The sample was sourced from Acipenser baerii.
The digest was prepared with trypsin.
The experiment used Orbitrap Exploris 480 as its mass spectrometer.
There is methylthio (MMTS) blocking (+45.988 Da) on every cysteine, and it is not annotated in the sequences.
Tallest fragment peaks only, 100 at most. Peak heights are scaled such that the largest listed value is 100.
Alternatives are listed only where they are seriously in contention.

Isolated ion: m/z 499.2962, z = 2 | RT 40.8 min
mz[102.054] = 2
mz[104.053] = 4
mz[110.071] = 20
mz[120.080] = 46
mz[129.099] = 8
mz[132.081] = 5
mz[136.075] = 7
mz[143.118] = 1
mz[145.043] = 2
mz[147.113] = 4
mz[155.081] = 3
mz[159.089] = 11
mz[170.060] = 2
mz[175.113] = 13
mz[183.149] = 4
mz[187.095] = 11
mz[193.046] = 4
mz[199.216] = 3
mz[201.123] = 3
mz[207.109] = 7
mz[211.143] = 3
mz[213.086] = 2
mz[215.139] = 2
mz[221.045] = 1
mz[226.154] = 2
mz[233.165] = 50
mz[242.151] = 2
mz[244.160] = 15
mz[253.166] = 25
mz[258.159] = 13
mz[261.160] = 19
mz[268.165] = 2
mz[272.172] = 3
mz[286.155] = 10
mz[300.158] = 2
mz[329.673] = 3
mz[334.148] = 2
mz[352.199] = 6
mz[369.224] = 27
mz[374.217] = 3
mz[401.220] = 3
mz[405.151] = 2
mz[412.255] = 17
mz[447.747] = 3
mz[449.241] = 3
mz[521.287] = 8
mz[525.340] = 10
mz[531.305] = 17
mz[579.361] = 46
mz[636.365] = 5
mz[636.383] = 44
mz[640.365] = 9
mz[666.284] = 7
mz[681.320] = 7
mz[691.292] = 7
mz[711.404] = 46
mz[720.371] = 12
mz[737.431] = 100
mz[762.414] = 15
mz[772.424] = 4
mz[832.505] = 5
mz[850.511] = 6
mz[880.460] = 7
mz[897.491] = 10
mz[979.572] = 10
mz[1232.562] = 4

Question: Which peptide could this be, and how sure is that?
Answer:
1. FLTGPLPPR 99%

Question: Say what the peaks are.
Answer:
- y7, 737.431
- a2, 233.165
- y5, 579.361
- Imm-F, 120.080
- y6, 636.383
- y3, 369.224
- b2, 261.160
- y8, 850.511
- y3-NH3, 352.199
- y8-H2O, 832.505
- int(PL-CO), 183.149
- int(GP), 155.081
- y2, 272.172
- int(PL), 211.143
- b4-H2O, 401.220
- int(LT), 215.139
- int(GPL), 268.165